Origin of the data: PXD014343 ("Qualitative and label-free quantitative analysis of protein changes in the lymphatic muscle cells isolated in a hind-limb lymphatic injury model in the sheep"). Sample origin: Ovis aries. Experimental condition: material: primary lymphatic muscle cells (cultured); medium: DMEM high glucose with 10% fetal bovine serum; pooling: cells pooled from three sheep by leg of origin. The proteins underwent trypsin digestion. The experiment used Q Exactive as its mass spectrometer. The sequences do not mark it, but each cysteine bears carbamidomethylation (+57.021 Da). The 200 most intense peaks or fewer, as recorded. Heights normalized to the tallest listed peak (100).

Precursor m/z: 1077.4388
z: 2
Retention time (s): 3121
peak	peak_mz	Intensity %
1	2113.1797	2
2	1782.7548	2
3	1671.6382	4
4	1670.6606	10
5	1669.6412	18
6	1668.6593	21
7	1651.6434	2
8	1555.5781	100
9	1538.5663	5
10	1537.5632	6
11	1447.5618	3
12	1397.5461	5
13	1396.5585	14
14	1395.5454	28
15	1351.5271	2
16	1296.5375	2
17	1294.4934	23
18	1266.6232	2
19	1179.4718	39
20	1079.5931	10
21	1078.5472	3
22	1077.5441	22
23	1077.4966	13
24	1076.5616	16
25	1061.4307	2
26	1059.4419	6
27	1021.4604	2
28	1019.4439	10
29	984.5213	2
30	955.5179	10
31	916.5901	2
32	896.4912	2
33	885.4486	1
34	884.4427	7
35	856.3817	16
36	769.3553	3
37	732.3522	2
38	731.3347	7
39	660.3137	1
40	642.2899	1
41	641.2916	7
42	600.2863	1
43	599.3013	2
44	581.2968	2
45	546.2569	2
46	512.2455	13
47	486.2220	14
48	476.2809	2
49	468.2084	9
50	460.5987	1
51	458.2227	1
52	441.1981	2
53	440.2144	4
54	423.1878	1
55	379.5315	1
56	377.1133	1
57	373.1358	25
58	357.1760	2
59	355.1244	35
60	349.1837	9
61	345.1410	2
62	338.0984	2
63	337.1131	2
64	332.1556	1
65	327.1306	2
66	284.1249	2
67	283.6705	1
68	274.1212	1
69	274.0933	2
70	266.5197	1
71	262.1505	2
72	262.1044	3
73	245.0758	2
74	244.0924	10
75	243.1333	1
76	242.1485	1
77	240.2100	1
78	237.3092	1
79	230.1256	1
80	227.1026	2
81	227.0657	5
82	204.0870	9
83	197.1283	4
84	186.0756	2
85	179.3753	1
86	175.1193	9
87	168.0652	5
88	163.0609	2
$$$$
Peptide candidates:
1. EDQLLCTDCYSQEYSSR | firm, 99%
Mods: only the fixed ones | Chemical formula: C87H132N24O36S2 | Theoretical neutral mass: 2152.8677 Da | Precursor mass error: -2.2 ppm | Cleavages seen: 15 of 16 | Stretches of unproven order: E1-D2
Identified fragments: y1 at 175.1193; b2-H2O at 227.0657; QL internal at 242.1485; DQ internal at 244.0924; b2 at 245.0758; y2 at 262.1505; LC internal at 274.1212; y3-NH3 at 332.1556; a3 at 345.1410; y3 at 349.1837; b3-H2O at 355.1244; DQL internal at 357.1760; b3 at 373.1358; CTD internal at 377.1133; a4 at 458.2227; b4-H2O at 468.2084; b4 at 486.2220; y4 at 512.2455; b5-H2O at 581.2968; b5 at 599.3013; y5 at 641.2916; y5 iso1 at 642.2899; y6 at 769.3553; y7 at 856.3817; y8 at 1019.4439; y9 at 1179.4718; y10 at 1294.4934; y11 at 1395.5454; y11 iso1 at 1396.5585; y12-H2O at 1537.5632; y12-H2O iso1 at 1538.5663; y12 at 1555.5781; y13-NH3 at 1651.6434; y13 at 1668.6593